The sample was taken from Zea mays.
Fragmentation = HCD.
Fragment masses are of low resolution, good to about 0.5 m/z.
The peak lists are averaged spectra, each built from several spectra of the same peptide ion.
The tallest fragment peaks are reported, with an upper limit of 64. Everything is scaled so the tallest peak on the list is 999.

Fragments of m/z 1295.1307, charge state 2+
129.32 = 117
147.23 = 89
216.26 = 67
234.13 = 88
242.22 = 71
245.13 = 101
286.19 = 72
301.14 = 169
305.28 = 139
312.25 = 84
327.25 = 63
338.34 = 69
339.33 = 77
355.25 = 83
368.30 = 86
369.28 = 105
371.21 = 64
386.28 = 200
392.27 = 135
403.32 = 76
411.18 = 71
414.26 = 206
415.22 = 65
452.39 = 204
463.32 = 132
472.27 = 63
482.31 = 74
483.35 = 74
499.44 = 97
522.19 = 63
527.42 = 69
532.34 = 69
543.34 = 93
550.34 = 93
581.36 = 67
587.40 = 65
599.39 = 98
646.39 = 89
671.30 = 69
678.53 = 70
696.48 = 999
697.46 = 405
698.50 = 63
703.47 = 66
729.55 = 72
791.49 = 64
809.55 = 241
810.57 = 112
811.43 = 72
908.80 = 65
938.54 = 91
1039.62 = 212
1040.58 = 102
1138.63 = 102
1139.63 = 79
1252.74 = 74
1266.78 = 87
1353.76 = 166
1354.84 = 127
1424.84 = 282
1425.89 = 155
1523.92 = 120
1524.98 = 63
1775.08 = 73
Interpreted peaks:
* 147.23 = y1
* 234.13 = y2
* 305.28 = y3
* 452.39 = y4
* 599.39 = y5
* 696.48 = y6
* 809.55 = y7
* 938.54 = y8
* 1039.62 = y9
* 1138.63 = y10
* 1266.78 = y11
* 1353.76 = y12
* 1424.84 = y13
* 1523.92 = y14
* 301.14 = b4
* 414.26 = b5
* 527.42 = b6
* 581.36 = y5-H2O
* 678.53 = y6-H2O
* 791.49 = y7-H2O
* 386.28 = a5
* 499.44 = a6
* 415.22 = b5 M+1
* 697.46 = y6 M+1
* 810.57 = y7 M+1
* 1040.58 = y9 M+1
* 1139.63 = y10 M+1
* 1354.84 = y12 M+1
* 1425.89 = y13 M+1
* 1524.98 = y14 M+1
Top candidate: GDAGIIEC(cam)SYVASQVTELPFFASK, 0.99
Modifications: carbamidomethylation on C8; Monoisotopic mass: 2588.2469 Da; Matched intensity: 65%; Bond coverage: 17 of 23; Residues whose order the peaks leave open: G1-G4, E7-Y10